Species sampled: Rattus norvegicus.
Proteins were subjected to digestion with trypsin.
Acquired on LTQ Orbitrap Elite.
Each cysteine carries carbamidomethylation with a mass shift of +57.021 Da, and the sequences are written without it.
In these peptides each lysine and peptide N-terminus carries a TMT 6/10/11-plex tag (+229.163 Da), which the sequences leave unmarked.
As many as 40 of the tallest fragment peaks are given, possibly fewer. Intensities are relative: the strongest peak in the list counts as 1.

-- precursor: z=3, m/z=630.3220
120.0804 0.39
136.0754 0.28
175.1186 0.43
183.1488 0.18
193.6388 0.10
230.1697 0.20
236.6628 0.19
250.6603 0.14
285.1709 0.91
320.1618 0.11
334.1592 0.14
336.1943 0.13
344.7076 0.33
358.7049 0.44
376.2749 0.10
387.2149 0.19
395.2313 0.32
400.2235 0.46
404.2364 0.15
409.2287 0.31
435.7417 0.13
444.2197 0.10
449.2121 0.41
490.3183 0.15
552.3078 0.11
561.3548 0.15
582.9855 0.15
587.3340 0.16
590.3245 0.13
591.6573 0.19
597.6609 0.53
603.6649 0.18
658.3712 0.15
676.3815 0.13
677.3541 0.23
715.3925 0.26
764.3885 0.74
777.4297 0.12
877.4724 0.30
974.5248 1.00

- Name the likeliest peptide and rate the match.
  RNS[Phospho]FTPLSSSNTIR - 99%

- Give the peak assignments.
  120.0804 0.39 imm F
136.0754 0.28 unknown
175.1186 0.43 y1
183.1488 0.18 unknown
193.6388 0.10 b1++
230.1697 0.20 intact tag
236.6628 0.19 unknown
250.6603 0.14 b2++
285.1709 0.91 b3-H3PO4++
320.1618 0.11 unknown
334.1592 0.14 b3++
336.1943 0.13 unknown
344.7076 0.33 unknown
358.7049 0.44 b4-H3PO4++
376.2749 0.10 unknown
387.2149 0.19 unknown
395.2313 0.32 unknown
400.2235 0.46 unknown
404.2364 0.15 unknown
409.2287 0.31 b5-H3PO4++
435.7417 0.13 unknown
444.2197 0.10 unknown
449.2121 0.41 b5-H2O++
490.3183 0.15 unknown
552.3078 0.11 unknown
561.3548 0.15 unknown
582.9855 0.15 unknown
587.3340 0.16 unknown
590.3245 0.13 y5
591.6573 0.19 unknown
597.6609 0.53 prec-H3PO4+++
603.6649 0.18 unknown
658.3712 0.15 unknown
676.3815 0.13 unknown
677.3541 0.23 y6
715.3925 0.26 unknown
764.3885 0.74 y7
777.4297 0.12 unknown
877.4724 0.30 y8
974.5248 1.00 y9